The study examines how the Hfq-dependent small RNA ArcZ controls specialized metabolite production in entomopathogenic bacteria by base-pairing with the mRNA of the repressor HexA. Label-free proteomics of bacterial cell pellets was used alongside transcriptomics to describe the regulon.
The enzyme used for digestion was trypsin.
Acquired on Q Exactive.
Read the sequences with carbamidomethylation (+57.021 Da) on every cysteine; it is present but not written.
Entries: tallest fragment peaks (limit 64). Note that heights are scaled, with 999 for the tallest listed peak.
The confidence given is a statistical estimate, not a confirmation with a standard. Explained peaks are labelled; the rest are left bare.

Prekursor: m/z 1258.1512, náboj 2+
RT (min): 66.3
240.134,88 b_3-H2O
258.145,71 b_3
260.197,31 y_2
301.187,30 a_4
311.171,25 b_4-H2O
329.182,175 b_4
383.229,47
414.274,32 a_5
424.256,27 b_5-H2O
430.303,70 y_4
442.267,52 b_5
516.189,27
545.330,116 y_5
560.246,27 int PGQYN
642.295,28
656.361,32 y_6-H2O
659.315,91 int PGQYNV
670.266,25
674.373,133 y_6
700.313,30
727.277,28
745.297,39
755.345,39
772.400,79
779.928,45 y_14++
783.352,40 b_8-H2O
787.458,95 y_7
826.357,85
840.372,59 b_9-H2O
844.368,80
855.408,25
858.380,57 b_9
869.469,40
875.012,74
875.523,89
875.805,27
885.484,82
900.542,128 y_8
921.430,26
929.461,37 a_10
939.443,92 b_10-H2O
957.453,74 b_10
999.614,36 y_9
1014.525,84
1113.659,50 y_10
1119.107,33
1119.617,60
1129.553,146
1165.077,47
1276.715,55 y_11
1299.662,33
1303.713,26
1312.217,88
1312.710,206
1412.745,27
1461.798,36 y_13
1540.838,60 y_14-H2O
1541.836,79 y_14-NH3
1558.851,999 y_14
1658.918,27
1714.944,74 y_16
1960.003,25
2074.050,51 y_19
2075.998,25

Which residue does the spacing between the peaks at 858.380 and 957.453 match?
Observed difference: 99.073. Matching residue: valine (V). Residue mass: 99.068.

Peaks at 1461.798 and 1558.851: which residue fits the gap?
The residue matching the gap of 97.053 is proline (P), residue mass 97.053.

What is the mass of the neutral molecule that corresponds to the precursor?
M = (m/z − 1.00728) × 2 = 2514.288 Da.

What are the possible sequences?
GSLAIDDEGVPGQYNVLIEN[+0.9840]GILK
Assignment confidence: very strong, 99%
Next best: none

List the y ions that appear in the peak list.
y2, y4, y5, y6, y7, y8, y9, y10, y11, y13, y14, y16 and y19.

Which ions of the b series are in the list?
b3, b4, b5, b9 and b10.

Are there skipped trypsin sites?
Zero missed sites.

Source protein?
Metalloprotease TldD (tldD, A0A6L9JU71), residues 307 to 330.